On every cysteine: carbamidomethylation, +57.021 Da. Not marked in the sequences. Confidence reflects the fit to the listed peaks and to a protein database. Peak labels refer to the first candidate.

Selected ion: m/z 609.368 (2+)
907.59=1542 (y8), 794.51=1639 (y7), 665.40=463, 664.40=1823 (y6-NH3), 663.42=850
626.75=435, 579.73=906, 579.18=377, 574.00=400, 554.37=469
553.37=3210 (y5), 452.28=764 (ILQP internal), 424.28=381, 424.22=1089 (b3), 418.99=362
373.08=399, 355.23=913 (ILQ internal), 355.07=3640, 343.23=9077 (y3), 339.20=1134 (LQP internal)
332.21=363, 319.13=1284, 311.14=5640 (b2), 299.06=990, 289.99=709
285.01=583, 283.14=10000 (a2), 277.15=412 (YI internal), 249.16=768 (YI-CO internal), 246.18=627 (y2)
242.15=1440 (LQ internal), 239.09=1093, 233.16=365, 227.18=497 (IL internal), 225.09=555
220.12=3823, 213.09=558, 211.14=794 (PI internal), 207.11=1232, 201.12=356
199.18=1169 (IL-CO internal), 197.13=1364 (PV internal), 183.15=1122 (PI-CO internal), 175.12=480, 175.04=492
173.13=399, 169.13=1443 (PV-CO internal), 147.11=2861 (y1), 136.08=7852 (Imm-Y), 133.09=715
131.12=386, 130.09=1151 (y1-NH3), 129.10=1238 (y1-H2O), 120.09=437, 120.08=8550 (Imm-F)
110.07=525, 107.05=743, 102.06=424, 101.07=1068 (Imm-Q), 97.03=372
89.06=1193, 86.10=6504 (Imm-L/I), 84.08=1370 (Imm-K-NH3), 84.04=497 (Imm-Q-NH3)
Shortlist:
1) FYILQPIPVK - 99%
PTMs: none; Calculated monoisotopic mass: 1216.7220 Da; Matched intensity: 74%; Cleavages seen: 6 of 9; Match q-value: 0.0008; Source protein: VPS13 domain-containing protein, putative (PF3D7_1346400, C0H5H6); Species: Plasmodium falciparum; Measured neutral mass: 1216.721 Da

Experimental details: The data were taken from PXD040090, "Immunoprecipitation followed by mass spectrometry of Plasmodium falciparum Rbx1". The sample was obtained from Plasmodium falciparum 3D7. Sample conditions: treatment: Myc-Trap immunoprecipitation; extract: anti-Myc immunoprecipitate eluate. Proteins were digested with trypsin. Instrument: Q Exactive HF; fragmentation: HCD.